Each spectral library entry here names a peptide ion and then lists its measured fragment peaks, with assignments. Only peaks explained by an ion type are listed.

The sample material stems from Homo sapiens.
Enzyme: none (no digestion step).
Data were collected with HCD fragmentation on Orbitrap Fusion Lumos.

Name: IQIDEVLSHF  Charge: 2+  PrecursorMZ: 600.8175
110.071, 9 (immonium H)
120.081, 33 (immonium F)
166.085, 12 (y1)
173.128, 16 (LS-CO internal)
201.122, 12 (LS internal)
225.123, 24 (b2-NH3)
242.150, 82 (b2)
303.145, 42 (y2)
390.177, 35 (y3)
503.261, 21 (y4)
535.270, 15 (y9-H2O(2+))
731.375, 16 (y6)
846.400, 55 (y7)
941.468, 11 (y8-H2O)
959.482, 100 (y8)
1070.517, 23 (y9-NH3)
1087.533, 10 (y9)
Assignment confidence: almost certain

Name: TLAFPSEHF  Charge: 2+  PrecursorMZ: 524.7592
110.071, 6 (immonium H)
120.081, 23 (immonium F)
157.134, 10 (LA-CO internal)
166.086, 14 (y1)
185.128, 8 (LA internal)
187.144, 100 (a2)
197.129, 9 (b2-H2O)
215.139, 50 (b2)
286.176, 22 (b3)
303.145, 25 (y2)
451.191, 10 (PSEH internal)
598.261, 8 (y5-H2O)
616.273, 63 (y5)
763.340, 19 (y6)
834.378, 36 (y7)
Assignment confidence: almost certain

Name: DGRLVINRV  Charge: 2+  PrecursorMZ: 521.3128
257.161, 4 (y2-NH3)
312.130, 9 (b3-NH3)
329.157, 4 (b3)
425.215, 3 (b4-NH3)
462.772, 13 (b8(2+))
463.798, 100 (y8(2+))
501.314, 10 (y4)
512.801, 10 (p-NH3(2+))
541.310, 8 (b5)
600.383, 11 (y5)
654.394, 7 (b6)
713.466, 14 (y6)
768.435, 5 (b7)
907.512, 3 (b8-NH3)
Assignment confidence: almost certain